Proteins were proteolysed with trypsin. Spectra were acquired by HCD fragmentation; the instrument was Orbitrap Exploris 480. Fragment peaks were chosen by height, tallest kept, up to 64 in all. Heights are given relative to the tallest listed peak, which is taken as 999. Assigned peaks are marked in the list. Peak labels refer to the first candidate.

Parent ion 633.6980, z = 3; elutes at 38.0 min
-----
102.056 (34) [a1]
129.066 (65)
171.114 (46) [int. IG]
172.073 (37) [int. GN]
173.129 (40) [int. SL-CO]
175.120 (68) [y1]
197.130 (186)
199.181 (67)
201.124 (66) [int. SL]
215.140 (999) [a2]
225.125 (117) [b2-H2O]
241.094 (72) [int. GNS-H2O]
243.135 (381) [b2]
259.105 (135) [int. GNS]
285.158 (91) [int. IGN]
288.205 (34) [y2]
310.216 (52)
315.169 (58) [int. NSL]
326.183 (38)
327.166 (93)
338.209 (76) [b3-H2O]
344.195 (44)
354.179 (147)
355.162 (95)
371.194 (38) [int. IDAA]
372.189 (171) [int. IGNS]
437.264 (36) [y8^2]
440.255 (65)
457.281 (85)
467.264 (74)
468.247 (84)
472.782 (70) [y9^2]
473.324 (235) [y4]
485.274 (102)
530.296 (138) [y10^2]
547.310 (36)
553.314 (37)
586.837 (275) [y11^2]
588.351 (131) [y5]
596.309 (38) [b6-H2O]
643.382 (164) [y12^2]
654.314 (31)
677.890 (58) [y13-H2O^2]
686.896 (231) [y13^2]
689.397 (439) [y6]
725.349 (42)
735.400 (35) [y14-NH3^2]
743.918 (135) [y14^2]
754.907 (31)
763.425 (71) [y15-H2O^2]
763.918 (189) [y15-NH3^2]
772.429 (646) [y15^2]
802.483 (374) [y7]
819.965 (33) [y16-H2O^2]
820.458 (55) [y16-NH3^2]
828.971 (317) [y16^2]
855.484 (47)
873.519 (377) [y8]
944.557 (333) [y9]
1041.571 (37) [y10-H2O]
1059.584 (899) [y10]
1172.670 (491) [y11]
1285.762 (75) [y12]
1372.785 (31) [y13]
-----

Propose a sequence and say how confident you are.
EIIGNSLIDAALTDGKLR 90%

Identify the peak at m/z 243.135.
m/z 243.135 is assigned as b2, that is, the first 2 residues (EI), charge 1+.